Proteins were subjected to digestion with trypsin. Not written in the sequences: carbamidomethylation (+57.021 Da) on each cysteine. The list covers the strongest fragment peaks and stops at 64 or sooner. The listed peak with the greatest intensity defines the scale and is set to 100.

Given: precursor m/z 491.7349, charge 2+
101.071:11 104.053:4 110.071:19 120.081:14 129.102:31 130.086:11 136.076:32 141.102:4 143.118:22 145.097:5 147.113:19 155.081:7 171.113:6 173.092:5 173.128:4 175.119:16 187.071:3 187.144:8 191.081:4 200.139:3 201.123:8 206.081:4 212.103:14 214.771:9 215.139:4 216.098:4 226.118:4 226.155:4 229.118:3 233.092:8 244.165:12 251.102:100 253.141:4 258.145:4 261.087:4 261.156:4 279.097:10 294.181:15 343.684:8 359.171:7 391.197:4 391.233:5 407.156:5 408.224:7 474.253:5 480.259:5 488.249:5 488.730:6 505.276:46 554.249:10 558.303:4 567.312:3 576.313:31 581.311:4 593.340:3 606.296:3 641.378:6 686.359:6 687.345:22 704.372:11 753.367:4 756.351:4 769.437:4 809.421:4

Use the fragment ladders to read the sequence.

The neutral mass of the precursor (m/z 491.7349, 2+) is 981.455 Da.

Reading the y ions from the C-terminus, with water plus a proton (19.018) as the start:
y1 147.113: +128.095 = K
y2 294.181: +147.068 = F
y3 408.224: +114.043 = N
y4 505.276: +97.052 = P
y5 576.313: +71.037 = A
y6 704.372: +128.059 = Q
Gap from the last y ion to MH+: 278.09 = a mass that would fit D + Y, or F + M, or M + M(+15.99)

The b ions, taken from the N-terminus, build up from a proton (1.007):
b2 279.097: +278.090 = a mass that would fit D + Y, or F + M, or M + M(+15.99)
b3 407.156: +128.059 = Q

Putting the steps together: {278.090}QAPNFK. This is not a full sequence.

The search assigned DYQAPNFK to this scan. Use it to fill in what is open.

The gap of 278.090 is DY, calculated 278.090.
Whole peptide: calculated 981.456 Da, measured 981.455.

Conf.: confident
Fragment ions:
mz,ion
251.102,a2
505.276,y4
136.076,immonium Y
129.102,y1-H2O
576.313,y5
687.345,y6-NH3
147.113,y1
294.181,y2
212.103,internal PN
120.081,immonium F
101.071,immonium Q
130.086,y1-NH3
704.372,y6
279.097,b2
408.224,y3
359.171,internal PNF
407.156,b3
488.249,y4-NH3
391.197,y3-NH3
253.141,y4 2+
261.087,b2-H2O